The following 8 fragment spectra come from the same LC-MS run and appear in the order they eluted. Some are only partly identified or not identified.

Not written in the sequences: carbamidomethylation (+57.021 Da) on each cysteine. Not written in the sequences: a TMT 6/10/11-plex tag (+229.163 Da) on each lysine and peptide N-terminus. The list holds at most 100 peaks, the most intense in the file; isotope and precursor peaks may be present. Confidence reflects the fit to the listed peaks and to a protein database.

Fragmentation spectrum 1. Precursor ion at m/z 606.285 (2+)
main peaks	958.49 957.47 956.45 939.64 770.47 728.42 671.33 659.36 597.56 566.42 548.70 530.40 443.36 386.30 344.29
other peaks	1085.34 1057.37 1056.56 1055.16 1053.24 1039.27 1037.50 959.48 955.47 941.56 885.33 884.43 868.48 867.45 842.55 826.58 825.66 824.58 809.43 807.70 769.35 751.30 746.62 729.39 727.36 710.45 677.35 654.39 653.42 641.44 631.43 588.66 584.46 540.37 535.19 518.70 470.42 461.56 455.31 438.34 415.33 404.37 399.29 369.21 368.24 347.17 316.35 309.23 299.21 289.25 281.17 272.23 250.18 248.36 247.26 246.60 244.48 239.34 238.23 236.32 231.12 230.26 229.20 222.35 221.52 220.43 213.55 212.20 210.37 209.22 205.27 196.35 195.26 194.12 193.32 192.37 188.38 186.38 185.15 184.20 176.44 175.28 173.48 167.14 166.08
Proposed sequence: NVSES(+79.97)PNR, 99%
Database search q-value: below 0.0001
Annotation: 175.28 (y1), 272.23 (y2-NH3), 316.35 (a1), 344.29 (b1), 368.24 (y3-H2O), 369.21 (y3-NH3), 386.30 (y3), 415.33 (a2), 443.36 (b2), 455.31 (y4-H3PO4), 530.40 (b3), 535.19 (y4-H2O), 584.46 (y5-H3PO4), 597.56 (parent-H2O++), 641.44 (b4-H2O), 659.36 (b4), 671.33 (y6-H3PO4), 728.42 (b5-H3PO4), 729.39 (b5-H3PO4 isotope), 770.47 (y7-H3PO4), 825.66 (b6-H3PO4), 826.58 (b6-H3PO4 isotope), 939.64 (b7-H3PO4)

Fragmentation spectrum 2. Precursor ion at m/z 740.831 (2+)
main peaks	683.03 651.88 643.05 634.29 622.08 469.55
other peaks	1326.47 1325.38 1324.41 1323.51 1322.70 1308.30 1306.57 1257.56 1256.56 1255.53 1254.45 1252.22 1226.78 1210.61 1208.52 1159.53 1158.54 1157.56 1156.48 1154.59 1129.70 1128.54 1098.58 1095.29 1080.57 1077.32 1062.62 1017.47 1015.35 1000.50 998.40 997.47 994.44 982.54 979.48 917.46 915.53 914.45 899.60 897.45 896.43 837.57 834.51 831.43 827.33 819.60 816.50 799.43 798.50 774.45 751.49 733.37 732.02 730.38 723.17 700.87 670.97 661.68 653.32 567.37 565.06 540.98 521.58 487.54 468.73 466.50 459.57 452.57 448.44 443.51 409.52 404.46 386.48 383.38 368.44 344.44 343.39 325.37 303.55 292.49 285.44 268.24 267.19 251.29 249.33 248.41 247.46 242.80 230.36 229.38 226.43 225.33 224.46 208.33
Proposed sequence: RT(+79.97)PS(+79.97)PSYQR, 50% or RTPS(+79.97)PS(+79.97)YQR, 20% or RT(+79.97)PSPS(+79.97)YQR, 15% or another sequence or form, 15%
The doubt is over which residue is modified.
Annotation (first sequence): 469.55 (b2-H3PO4), 732.02 (parent-H2O++), 733.37 (b4-H3PO4), 816.50 (y7-H3PO4), 896.43 (y7-H2O), 897.45 (y7-H2O isotope), 914.45 (y7), 915.53 (y7 isotope)

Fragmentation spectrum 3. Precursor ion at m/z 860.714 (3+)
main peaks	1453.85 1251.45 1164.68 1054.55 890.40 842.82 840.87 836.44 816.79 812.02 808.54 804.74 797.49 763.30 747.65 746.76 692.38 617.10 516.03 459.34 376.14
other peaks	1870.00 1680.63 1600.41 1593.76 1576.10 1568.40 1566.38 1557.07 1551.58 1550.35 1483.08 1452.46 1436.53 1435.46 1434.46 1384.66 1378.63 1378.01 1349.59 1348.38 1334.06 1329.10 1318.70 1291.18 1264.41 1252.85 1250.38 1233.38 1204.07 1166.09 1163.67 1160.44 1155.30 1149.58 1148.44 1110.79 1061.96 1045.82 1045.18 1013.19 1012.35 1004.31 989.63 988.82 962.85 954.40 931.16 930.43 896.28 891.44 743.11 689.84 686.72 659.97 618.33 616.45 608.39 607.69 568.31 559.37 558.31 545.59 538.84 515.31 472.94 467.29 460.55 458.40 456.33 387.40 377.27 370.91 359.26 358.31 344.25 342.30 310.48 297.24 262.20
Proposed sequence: NDVKDSDTCVS(+79.97)ESNDNSR, 75% or NDVKDSDTCVSES(+79.97)NDNSR, 15%
The doubt is over which residue is modified.
Annotation (first sequence): 344.25 (b1), 358.31 (y3-H2O), 359.26 (y3-NH3), 376.14 (y3), 377.27 (y3 isotope), 458.40 (b4++), 459.34 (b2), 516.03 (b5++), 558.31 (b3), 559.37 (b6++), 617.10 (b7++), 692.38 (y6), 746.76 (y17+++), 747.65 (b9++), 890.40 (y8-H3PO4), 891.44 (y8-H3PO4 isotope), 896.28 (b12-H3PO4++), 988.82 (b13++), 1045.82 (b14++), 1149.58 (y10-H3PO4), 1348.38 (y11)

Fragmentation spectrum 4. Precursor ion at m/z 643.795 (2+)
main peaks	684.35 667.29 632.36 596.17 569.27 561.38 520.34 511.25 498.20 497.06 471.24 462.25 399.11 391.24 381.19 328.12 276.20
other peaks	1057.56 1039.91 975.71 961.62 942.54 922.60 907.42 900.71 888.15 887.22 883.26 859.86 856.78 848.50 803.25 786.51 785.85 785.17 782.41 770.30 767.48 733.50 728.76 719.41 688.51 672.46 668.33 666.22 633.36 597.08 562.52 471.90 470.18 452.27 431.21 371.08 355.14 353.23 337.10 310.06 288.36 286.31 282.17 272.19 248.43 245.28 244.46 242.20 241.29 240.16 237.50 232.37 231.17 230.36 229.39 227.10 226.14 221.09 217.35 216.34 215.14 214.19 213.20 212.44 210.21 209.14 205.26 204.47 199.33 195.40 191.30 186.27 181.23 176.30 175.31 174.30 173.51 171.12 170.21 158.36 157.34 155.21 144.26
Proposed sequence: QIES(+79.97)ESER, 98%
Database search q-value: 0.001
Annotation: 175.31 (y1), 391.24 (y3), 471.24 (b2), 520.34 (y4)

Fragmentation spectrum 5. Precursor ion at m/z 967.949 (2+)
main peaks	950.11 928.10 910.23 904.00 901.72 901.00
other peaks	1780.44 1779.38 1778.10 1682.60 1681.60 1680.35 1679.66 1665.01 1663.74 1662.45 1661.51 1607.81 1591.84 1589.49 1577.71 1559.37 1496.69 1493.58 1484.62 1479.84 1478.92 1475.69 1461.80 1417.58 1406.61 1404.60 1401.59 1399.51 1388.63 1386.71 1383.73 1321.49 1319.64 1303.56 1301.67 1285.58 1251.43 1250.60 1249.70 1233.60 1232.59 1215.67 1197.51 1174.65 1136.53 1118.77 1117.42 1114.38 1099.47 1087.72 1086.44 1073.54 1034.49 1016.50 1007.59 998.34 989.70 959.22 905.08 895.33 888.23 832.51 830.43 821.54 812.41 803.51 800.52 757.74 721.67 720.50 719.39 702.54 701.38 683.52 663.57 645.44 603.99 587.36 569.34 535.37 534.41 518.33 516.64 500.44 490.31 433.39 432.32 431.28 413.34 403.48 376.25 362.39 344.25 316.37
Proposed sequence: NSSS(+79.97)NEWTGETGK, 95%
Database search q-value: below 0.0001
Annotation: 344.25 (b1), 431.28 (b2), 432.32 (b2 isotope), 433.39 (y2), 518.33 (b3), 534.41 (y3), 535.37 (y3 isotope), 587.36 (b4-H3PO4), 701.38 (b5-H3PO4), 702.54 (b5-H3PO4 isotope), 720.50 (y5), 721.67 (y5 isotope), 821.54 (y6), 830.43 (b6-H3PO4), 910.23 (b6-H2O), 959.22 (parent-H2O++), 1007.59 (y7), 1016.50 (b7-H3PO4), 1250.60 (y9), 1251.43 (y9 isotope), 1303.56 (b10-H3PO4), 1319.64 (y10-H3PO4)

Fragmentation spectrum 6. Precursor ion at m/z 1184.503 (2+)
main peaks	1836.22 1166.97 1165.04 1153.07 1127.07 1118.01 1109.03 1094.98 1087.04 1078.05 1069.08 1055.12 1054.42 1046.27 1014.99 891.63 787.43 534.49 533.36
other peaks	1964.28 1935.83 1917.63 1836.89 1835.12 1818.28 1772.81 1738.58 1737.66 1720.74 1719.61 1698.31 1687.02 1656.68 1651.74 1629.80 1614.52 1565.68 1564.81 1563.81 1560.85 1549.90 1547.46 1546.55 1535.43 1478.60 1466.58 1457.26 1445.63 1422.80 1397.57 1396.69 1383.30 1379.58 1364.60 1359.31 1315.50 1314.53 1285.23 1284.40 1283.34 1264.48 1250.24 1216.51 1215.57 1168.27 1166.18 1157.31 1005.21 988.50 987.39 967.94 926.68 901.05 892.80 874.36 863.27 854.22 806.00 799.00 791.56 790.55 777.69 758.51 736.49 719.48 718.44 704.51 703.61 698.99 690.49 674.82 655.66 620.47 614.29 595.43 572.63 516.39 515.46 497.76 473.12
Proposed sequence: SSS(+79.97)M(+15.99)SS(+79.97)LTGAYTSGIPSSSR, 20% or SS(+79.97)SM(+15.99)SS(+79.97)LTGAYTSGIPSSSR, 20% or S(+79.97)SSM(+15.99)SS(+79.97)LTGAYTSGIPSSSR, 15% or SS(+79.97)SM(+15.99)S(+79.97)SLTGAYTSGIPSSSR, 10% or another sequence or form, 35%
The doubt is over which residue is modified.
Annotation (first sequence): 515.46 (y5-H2O), 533.36 (y5), 534.49 (y5 isotope), 620.47 (b4-H3PO4), 703.61 (y7), 704.51 (y7 isotope), 718.44 (b4), 787.43 (b5-H2O), 790.55 (y8), 791.56 (y8 isotope), 874.36 (b6-H3PO4), 891.63 (y9), 892.80 (y9 isotope), 987.39 (b7-H3PO4), 1054.42 (y10), 1215.57 (a9), 1314.53 (b10), 1315.50 (b10 isotope), 1379.58 (b11-H3PO4), 1737.66 (b15-H3PO4)

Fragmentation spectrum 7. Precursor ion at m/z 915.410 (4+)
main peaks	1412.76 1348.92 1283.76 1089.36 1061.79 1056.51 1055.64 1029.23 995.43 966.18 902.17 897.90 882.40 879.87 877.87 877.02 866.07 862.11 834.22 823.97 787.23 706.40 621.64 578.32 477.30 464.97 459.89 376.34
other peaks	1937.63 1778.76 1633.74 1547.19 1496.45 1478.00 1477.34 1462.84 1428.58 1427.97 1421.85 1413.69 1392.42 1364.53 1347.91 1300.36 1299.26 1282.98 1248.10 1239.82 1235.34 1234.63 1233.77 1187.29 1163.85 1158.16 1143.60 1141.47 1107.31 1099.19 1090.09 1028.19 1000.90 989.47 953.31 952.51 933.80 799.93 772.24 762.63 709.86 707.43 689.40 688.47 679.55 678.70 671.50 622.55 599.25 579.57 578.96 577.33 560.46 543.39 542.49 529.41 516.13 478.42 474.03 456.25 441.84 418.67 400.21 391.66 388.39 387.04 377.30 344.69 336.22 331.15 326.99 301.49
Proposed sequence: ALFKPPEDSQDDES(+79.97)DS(+79.97)DAEEEQTTK, 65% or ALFKPPEDS(+79.97)QDDES(+79.97)DSDAEEEQTTK, 15% or ALFKPPEDS(+79.97)QDDESDS(+79.97)DAEEEQTTK, 15%
The doubt is over which residue is modified.
Annotation (first sequence): 376.34 (y1), 377.30 (y1 isotope), 459.89 (b4++), 477.30 (y2), 478.42 (y2 isotope), 560.46 (y3-H2O), 578.32 (y3), 621.64 (b7++), 688.47 (y4-H2O), 706.40 (y4), 707.43 (y4 isotope), 966.18 (b13++), 995.43 (y15-H3PO4++), 1107.31 (b15++), 1141.47 (b16-H3PO4++), 1234.63 (b18-H3PO4++), 1248.10 (b17++), 1283.76 (b18++), 1299.26 (b19-H3PO4++), 1412.76 (b20++), 1477.34 (b21++)

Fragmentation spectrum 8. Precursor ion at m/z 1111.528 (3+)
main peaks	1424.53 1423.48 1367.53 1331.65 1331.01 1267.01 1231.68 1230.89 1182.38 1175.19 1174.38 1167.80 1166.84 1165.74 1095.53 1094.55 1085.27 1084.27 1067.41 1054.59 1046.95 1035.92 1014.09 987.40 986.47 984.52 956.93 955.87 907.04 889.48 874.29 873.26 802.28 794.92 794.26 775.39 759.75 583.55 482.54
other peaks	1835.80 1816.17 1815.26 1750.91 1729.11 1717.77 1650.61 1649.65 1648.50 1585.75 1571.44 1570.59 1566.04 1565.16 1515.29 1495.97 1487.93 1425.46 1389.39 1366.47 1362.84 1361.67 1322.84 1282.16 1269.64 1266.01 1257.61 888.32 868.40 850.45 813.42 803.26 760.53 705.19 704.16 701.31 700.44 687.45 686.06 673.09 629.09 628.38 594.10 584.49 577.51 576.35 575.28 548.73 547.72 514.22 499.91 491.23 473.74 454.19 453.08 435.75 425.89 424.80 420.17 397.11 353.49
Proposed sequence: SLFFGSILAPVRS(+79.97)PQGPSPVLAEDS(+79.97)EGEG, 85% or SLFFGSILAPVRSPQGPS(+79.97)PVLAEDS(+79.97)EGEG, 10%
The doubt is over which residue is modified.
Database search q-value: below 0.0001
Annotation (first sequence): 575.28 (y6-H3PO4), 583.55 (b9++), 673.09 (y6), 704.16 (y7-H3PO4), 759.75 (b12++), 775.39 (y8-H3PO4), 794.26 (b13-H3PO4++), 802.28 (y7), 803.26 (y7 isotope), 850.45 (b6-H2O), 868.40 (b6), 873.26 (y8), 888.32 (y9-H3PO4), 955.87 (b15++), 986.47 (y18++ or y9), 1035.92 (y19++), 1084.27 (y20++ or y11-H3PO4), 1085.27 (y10), 1094.55 (b8), 1165.74 (b9), 1166.84 (b9 isotope), 1174.38 (b20++), 1182.38 (y11), 1230.89 (b21++), 1282.16 (b23-H3PO4++), 1331.01 (b23++), 1361.67 (b11), 1362.84 (b11 isotope), 1366.47 (y13), 1423.48 (y14), 1648.50 (y16), 1717.77 (y17-H3PO4)

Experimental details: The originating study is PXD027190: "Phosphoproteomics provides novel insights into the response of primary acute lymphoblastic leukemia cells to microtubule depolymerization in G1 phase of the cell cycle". Biological source: Homo sapiens. Conditions of this sample: strain: ALL-5 primary acute lymphoblastic leukemia cells; material: cells (G1 phase, elutriated); health: acute lymphoblastic leukemia; medium: Iscove's Modified Dulbecco's Medium with supplements; extract: phosphopeptide enriched (TiO2 and Fe-NTA). The proteins had been digested by trypsin. Instrument: Orbitrap Fusion Lumos. Fragment masses are of low resolution, good to about 0.5 m/z.